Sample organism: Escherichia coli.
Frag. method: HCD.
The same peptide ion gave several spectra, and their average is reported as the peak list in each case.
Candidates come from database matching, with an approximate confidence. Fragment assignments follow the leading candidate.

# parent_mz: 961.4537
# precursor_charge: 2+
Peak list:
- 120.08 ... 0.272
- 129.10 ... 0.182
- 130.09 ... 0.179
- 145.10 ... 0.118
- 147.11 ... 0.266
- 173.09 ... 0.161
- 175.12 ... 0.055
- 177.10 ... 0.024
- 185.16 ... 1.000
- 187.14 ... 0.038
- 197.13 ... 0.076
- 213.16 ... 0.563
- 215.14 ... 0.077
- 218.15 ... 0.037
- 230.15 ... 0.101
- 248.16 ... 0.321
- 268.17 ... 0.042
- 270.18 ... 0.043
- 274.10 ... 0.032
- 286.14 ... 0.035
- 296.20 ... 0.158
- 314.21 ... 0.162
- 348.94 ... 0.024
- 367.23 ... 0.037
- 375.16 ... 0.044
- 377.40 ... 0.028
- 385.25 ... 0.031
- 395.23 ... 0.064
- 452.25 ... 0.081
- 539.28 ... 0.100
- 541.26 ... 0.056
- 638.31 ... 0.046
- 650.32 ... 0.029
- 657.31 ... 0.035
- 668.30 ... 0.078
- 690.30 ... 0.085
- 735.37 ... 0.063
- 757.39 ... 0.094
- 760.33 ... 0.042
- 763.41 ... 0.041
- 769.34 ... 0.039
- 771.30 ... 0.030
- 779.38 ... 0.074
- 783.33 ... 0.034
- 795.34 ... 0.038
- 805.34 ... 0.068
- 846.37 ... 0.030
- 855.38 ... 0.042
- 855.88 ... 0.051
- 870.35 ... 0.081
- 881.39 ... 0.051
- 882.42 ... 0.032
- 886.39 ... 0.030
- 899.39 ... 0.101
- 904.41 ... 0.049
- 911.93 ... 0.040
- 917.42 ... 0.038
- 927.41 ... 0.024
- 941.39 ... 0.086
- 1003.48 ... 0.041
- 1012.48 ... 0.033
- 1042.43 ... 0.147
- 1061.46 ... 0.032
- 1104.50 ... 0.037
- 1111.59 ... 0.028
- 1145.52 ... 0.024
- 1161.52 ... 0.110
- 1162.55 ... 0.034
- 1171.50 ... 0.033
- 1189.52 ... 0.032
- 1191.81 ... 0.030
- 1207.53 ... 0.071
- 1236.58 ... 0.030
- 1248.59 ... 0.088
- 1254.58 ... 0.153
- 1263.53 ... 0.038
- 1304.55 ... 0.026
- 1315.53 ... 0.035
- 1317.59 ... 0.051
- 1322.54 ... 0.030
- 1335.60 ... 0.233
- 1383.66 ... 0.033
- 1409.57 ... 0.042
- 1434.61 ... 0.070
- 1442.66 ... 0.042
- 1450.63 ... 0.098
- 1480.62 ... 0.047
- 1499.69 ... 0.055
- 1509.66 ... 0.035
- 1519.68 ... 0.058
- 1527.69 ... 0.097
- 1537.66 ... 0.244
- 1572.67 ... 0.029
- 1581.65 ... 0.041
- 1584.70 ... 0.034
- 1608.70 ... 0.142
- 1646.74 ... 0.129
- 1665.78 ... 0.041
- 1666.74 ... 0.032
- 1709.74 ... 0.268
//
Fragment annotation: 120.08 (immonium F), 129.10 (y1-H2O), 130.09 (y1-NH3), 145.10 (int. TA-CO), 147.11 (y1), 173.09 (int. TA), 185.16 (a2), 187.14 (int. IT-CO), 197.13 (int. IT-H2O), 213.16 (b2), 215.14 (int. IT), 230.15 (y2-H2O), 248.16 (y2), 274.10 (int. ASD), 296.20 (b3-H2O), 314.21 (b3), 367.23 (b4-H2O), 375.16 (int. TASD), 385.25 (b4), 395.23 (y3), 452.25 (y4), 539.28 (y5), 668.30 (y13++), 690.30 (y6), 760.33 (y15-H2O++), 769.34 (y15++), 805.34 (y7), 846.37 (y17-H2O++), 855.38 (y17++), 855.88 (y17++ isotope), 886.39 (y8-H2O), 904.41 (y8), 911.93 (y18++), 1003.48 (y9), 1104.50 (y10), 1161.52 (y11), 1248.59 (y12), 1317.59 (y13-H2O), 1335.60 (y13), 1383.66 (b14), 1450.63 (y14), 1499.69 (a16), 1509.66 (b16-H2O), 1519.68 (y15-H2O), 1527.69 (b16), 1537.66 (y15), 1608.70 (y16), 1709.74 (y17)
Ranked matches: {"VITASDSSGTVVDESGFTK and a sodium ion in place of a proton (+21.982 Da), position not fixed by the fragments": "99%"}
From protein: NADP-specific glutamate dehydrogenase (gdhA, P00370)